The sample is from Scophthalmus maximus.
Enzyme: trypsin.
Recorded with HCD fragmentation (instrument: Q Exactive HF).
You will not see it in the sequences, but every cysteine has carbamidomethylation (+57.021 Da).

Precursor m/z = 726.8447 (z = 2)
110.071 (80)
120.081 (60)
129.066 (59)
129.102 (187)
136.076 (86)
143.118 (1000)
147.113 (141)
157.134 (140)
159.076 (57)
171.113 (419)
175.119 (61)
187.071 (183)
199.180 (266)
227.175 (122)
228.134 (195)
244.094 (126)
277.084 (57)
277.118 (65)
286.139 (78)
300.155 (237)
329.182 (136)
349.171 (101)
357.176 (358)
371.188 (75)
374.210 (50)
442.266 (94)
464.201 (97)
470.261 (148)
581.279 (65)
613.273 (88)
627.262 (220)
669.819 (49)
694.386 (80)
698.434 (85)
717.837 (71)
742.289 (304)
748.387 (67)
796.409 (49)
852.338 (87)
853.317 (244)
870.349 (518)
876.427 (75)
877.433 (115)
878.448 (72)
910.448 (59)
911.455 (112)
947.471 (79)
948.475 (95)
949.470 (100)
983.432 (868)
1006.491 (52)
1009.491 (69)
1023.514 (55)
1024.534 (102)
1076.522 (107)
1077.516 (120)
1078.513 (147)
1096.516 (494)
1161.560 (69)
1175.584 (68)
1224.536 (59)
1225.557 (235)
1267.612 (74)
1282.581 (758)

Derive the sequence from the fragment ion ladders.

The precursor's neutral mass is 1451.675 Da, given m/z 726.8447 and charge 2+.

y series | from C-terminus | start H2O + H+ (19.018):
y1 147.113: +128.095 = K
y3 349.171: +202.058 = perhaps A + M, or D + S (order unknown)
y4 464.201: +115.030 = D
y5 627.262: +163.061 = Y
y6 742.289: +115.027 = D
y7 870.349: +128.060 = Q
y8 983.432: +113.083 = L/I
y9 1096.516: +113.084 = L/I
y10 1225.557: +129.041 = E
y11 1282.581: +57.024 = G
Delta (MH+ - last y): 170.10 = perhaps A + V, or G + L/I (order unknown)

b-ion series, N-terminus onward, starting at 1.007 (a proton):
b2 171.113: +170.106 = perhaps A + V, or G + L/I (order unknown)
b3 228.134: +57.021 = G
b4 357.176: +129.042 = E
b5 470.261: +113.085 = L/I

From these steps alone: [170.106]GELLQDYD[202.058]K. Each L may be isoleucine.

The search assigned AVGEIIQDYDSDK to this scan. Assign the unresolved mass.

Gap 170.106 -> AV (170.106)
Gap 202.058 -> SD (202.059)
Total: 1451.678 Da calculated, 1451.675 Da from the precursor.

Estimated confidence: 0.99
Ions assigned: 143.118 a2, 983.432 y8, 1282.581 y11, 870.349 y7, 1096.516 y9, 171.113 b2, 357.176 b4, 742.289 y6, 199.180 II-CO internal, 853.317 y7-NH3, 300.155 GEI internal, 1225.557 y10, 627.262 y5, 228.134 b3, 129.102 y1-H2O, 187.071 GE internal, 470.261 b5, 1078.513 y9-H2O, 147.113 y1, 329.182 a4, 244.094 QD internal, 227.175 II internal, 349.171 y3, 464.201 y4, 442.266 a5, 852.338 y7-H2O, 136.076 imm. Y, 286.139 VGE internal, 717.837 parent-H2O(2+), 159.076 GE-CO internal